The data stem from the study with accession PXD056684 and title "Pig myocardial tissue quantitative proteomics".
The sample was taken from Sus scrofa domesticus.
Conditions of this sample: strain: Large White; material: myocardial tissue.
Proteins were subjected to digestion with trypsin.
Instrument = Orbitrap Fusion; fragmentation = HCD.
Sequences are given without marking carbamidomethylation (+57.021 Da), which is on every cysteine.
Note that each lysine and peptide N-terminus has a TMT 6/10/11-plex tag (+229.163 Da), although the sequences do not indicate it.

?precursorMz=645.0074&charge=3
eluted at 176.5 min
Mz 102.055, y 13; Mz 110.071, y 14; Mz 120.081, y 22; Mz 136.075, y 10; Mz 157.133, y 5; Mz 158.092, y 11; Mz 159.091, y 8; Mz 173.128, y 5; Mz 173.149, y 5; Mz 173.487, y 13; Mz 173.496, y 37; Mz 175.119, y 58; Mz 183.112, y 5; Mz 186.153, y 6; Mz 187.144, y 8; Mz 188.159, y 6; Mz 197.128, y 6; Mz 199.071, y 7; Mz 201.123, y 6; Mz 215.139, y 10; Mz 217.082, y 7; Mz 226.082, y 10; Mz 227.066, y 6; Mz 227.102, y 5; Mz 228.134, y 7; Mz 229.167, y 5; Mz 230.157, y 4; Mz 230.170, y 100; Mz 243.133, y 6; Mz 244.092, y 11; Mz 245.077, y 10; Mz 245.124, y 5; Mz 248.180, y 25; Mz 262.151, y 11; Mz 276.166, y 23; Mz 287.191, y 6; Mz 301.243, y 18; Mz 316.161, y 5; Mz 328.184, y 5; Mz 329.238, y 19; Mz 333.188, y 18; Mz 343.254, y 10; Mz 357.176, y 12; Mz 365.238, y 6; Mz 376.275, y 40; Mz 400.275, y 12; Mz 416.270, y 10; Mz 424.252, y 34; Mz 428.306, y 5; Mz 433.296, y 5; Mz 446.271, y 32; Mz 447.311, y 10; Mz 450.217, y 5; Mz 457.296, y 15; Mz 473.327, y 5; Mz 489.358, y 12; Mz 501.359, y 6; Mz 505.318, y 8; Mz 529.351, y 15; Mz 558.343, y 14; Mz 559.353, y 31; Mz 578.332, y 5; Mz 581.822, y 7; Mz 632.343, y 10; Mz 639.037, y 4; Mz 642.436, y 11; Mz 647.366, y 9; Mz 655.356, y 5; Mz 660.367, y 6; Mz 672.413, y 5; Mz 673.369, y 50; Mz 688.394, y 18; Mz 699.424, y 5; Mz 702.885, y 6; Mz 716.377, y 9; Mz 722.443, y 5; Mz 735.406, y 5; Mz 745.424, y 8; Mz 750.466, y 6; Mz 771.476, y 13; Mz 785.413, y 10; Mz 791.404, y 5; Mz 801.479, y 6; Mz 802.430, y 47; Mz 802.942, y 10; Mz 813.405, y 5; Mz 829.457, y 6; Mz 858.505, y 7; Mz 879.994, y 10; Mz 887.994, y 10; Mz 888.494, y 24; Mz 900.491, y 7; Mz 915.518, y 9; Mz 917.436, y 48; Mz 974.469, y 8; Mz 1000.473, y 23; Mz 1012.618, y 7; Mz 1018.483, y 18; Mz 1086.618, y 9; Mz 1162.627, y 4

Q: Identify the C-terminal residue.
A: R (arginine).

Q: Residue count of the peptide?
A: 16 residues in total.

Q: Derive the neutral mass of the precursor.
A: 1932.000 Da, calculated as (m/z − 1.00728) × 3.

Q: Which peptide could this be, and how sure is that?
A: GLGTDEDTLNEILASR (secure)

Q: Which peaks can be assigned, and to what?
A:
102.06  immonium E
158.09  y1-NH3
175.12  y1
230.17  cleaved tag
245.12  y2-NH3
262.15  y2
287.19  b1
316.16  y3-NH3
333.19  y3
357.18  internal LNE
400.28  b2
446.27  y4
457.30  b3
558.34  b4
559.35  y5
655.36  b5-H2O
673.37  b5
688.39  y6
785.41  y7-NH3
915.52  y8
917.44  b7
1000.47  b8-H2O
1018.48  b8
Likely interfering peptide: VSILESLDKWER/3 at m/z 645.04, with b2 416.27, b3 529.35, b4 642.44, b5 771.48, b6 858.51, b8 1086.62